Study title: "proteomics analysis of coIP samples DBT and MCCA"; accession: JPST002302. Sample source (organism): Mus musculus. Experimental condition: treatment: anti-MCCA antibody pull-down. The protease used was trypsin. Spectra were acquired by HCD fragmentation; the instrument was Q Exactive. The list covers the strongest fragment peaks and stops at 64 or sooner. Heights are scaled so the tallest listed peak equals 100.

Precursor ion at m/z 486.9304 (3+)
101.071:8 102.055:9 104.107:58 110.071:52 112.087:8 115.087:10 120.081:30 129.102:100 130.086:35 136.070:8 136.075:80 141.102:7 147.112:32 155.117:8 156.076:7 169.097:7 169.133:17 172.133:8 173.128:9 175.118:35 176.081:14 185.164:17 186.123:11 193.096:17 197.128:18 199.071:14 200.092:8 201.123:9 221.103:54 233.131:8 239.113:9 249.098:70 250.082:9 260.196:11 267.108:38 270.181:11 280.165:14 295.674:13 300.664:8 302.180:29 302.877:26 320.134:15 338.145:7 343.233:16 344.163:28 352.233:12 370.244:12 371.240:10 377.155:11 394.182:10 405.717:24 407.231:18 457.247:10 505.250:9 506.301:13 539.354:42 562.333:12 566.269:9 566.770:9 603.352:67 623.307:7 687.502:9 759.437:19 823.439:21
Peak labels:
- 147.112: y1
- 260.196: y2
- 407.231: y3
- 506.301: y4
- 603.352: y5
- 302.180: y5²⁺
- 823.439: y7
- 267.108: b2
- 338.145: b3
- 129.102: y1-H2O
- 130.086: y1-NH3
- 343.233: y3-CH4SO
- 539.354: y5-CH4SO
- 270.181: y5-CH4SO²⁺
- 759.437: y7-CH4SO
- 249.098: b2-H2O
- 320.134: b3-H2O
- 377.155: b4-H2O
- 505.250: b5-H2O
- 102.055: a1
- 239.113: a2
- 344.163: int. PVM[+15.9949]
- 370.244: int. AGKI
- 457.247: int. PVM[+15.9949]I
- 110.071: H immonium
- 136.075: Y immonium
Match: EHAGKIGYPVM[+15.9949]IK, 0.99
Formula: C66H107N17O18S | Calculated monoisotopic mass: 1457.7701 Da | Precursor mass error: -0.5 ppm | Bonds covered: 8 of 12 | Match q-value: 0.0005 | From protein: Methylcrotonoyl-CoA carboxylase subunit alpha, mitochondrial (Mccc1, Q99MR8) | Protein positions: 189-201 | Species: Mus musculus | Neutral mass: 1457.769 Da